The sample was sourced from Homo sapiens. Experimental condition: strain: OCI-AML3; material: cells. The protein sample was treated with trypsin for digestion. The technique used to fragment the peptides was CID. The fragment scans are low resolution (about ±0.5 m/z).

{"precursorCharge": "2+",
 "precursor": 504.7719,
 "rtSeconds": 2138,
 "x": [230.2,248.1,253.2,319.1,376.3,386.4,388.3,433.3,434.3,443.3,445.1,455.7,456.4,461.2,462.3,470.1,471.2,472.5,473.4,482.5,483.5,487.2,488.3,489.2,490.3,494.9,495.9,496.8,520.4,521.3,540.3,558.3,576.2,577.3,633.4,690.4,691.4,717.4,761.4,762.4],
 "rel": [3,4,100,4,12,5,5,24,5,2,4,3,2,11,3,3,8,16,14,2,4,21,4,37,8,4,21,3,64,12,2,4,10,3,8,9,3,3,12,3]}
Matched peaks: y1 +K[TMT6plex] = 376.3, y2 +G = 433.3, y3 +S = 520.4, y5 +GI = 690.4, y6 +A = 761.4, b2 +SC[Carbamidomethyl] = 248.1, b3 +A = 319.1, b5 +GI = 489.2, b6 +S = 576.2, b2-H2O = 230.2, b5-H2O = 471.2, b6-H2O = 558.3, a5 or y7++ = 461.2, precursor-H2O++ = 495.9, y2 isotope = 434.3, b5 isotope = 490.3, y3 isotope = 521.3, b6 isotope = 577.3, y5 isotope = 691.4, y6 isotope = 762.4
Call: SC[Carbamidomethyl]AGISGK[TMT6plex]
Estimated confidence: confident
Other possibilities: nothing close
Modified residues: carbamidomethylation on C2 and a TMT 6/10/11-plex tag on K8
Formula: C38[13C]4H74N11[15N]O14S
Theoretical neutral mass: 1007.5273 Da
Precursor mass error: +2.0 ppm
Bonds covered: 5 of 7
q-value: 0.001
Observed mass: 1007.529 Da